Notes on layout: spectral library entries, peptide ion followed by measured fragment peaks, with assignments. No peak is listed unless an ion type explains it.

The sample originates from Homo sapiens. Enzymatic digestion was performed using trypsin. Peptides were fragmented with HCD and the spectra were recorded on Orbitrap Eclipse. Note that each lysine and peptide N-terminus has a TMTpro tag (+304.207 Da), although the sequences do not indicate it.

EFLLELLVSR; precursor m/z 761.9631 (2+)
<peaks>
m/z 120.080 I 44 imm(F)
m/z 158.092 I 21 y1-NH3+
m/z 175.119 I 100 y1+
m/z 245.124 I 16 y2-NH3+
m/z 262.151 I 21 y2+
m/z 305.214 I 59 cleaved tag
m/z 361.219 I 16 y3+
m/z 434.256 I 46 b1+
m/z 474.302 I 16 y4+
m/z 581.326 I 33 b2+
m/z 587.387 I 43 y5+
m/z 694.410 I 47 b3+
m/z 807.492 I 34 b4+
m/z 936.537 I 52 b5+
</peaks>
ID confidence: firm

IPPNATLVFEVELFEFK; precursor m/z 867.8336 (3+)
<peaks>
m/z 120.080 I 13 imm(F)
m/z 197.128 I 3 int. TL-H2O
m/z 201.123 I 3 int. EV-CO
m/z 215.139 I 4 int. TL
m/z 219.149 I 5 int. VF-CO
m/z 229.118 I 6 int. EV
m/z 243.134 I 3 int. EL
m/z 247.144 I 5 int. VF
m/z 249.123 I 5 int. FE-CO
m/z 277.118 I 16 int. FE
m/z 305.214 I 11 cleaved tag
m/z 309.155 I 14 int. PPN
m/z 376.186 I 6 int. VFE
m/z 380.192 I 8 int. PPNA
m/z 390.303 I 12 a1+
m/z 418.298 I 100 b1+
m/z 451.320 I 31 y1+
m/z 481.240 I 9 int. PPNAT
m/z 515.351 I 4 b2+
m/z 594.324 I 8 int. PPNATL
m/z 598.388 I 27 y2+
m/z 709.420 I 4 b4-NH3+
m/z 726.446 I 9 b4+
m/z 727.432 I 15 y3+
m/z 797.483 I 7 b5+
m/z 874.499 I 16 y4+
m/z 880.521 I 24 b6-H2O+
m/z 898.531 I 12 b6+
m/z 987.583 I 5 y5+
m/z 1011.615 I 11 b7+
m/z 1110.682 I 6 b8+
</peaks>
ID confidence: firm

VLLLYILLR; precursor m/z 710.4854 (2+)
<peaks>
m/z 136.075 I 41 imm(Y)
m/z 158.092 I 9 y1-NH3+
m/z 175.119 I 71 y1+
m/z 271.176 I 18 y2-NH3+
m/z 288.203 I 14 y2+
m/z 305.214 I 14 cleaved tag
m/z 340.259 I 20 int. LLL
m/z 376.288 I 20 a1+
m/z 384.260 I 12 y3-NH3+
m/z 390.238 I 31 int. LLY
m/z 401.287 I 13 y3+
m/z 404.283 I 43 b1+
m/z 503.323 I 32 int. LLLY
m/z 514.371 I 15 y4+
m/z 517.367 I 37 b2+
m/z 602.456 I 5 a3+
m/z 630.451 I 71 b3+
m/z 677.434 I 20 y5+
m/z 715.540 I 5 a4+
m/z 743.535 I 100 b4+
m/z 790.518 I 18 y6+
m/z 878.601 I 9 a5+
m/z 903.602 I 20 y7+
m/z 906.597 I 58 b5+
m/z 1016.685 I 40 y8+
m/z 1019.681 I 16 b6+
</peaks>
ID confidence: firm

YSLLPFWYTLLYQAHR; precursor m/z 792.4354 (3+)
<peaks>
m/z 110.071 I 9 imm(H)
m/z 120.081 I 4 imm(F)
m/z 136.076 I 15 imm(Y)
m/z 158.092 I 3 y1-NH3+
m/z 159.091 I 67 imm(W)
m/z 175.119 I 24 y1+
m/z 187.144 I 4 int. TL-CO
m/z 209.103 I 6 int. AH
m/z 215.139 I 5 int. TL
m/z 217.133 I 27 int. PF-CO
m/z 245.128 I 18 int. PF
m/z 292.129 I 4 int. YQ
m/z 295.151 I 9 y2-NH3+
m/z 305.214 I 4 cleaved tag
m/z 312.178 I 6 y2+
m/z 322.155 I 5 int. WY-CO
m/z 328.223 I 3 int. TLL
m/z 334.155 I 4 int. FW
m/z 350.150 I 3 int. WY
m/z 366.188 I 7 y3-NH3+
m/z 383.215 I 8 y3+
m/z 431.207 I 8 int. PFW
m/z 440.283 I 6 a1+
m/z 468.278 I 22 b1+
m/z 494.247 I 3 y4-NH3+
m/z 511.273 I 9 y4+
m/z 527.315 I 4 a2+
m/z 537.299 I 10 b2-H2O+
m/z 555.310 I 49 b2+
m/z 640.399 I 21 a3+
m/z 650.384 I 15 b3-H2O+
m/z 657.310 I 5 y5-NH3+
m/z 668.394 I 85 b3+
m/z 674.336 I 26 y5+
m/z 753.483 I 11 a4+
m/z 781.478 I 100 b4+
m/z 787.420 I 24 y6+
m/z 878.531 I 3 b5+
m/z 900.504 I 17 y7+
m/z 997.604 I 5 a6+
m/z 1001.552 I 24 y8+
m/z 1025.598 I 19 b6+
m/z 1164.614 I 19 y9+
m/z 1165.617 I 20 y9+ M+1
m/z 1350.693 I 6 y10+
</peaks>
ID confidence: firm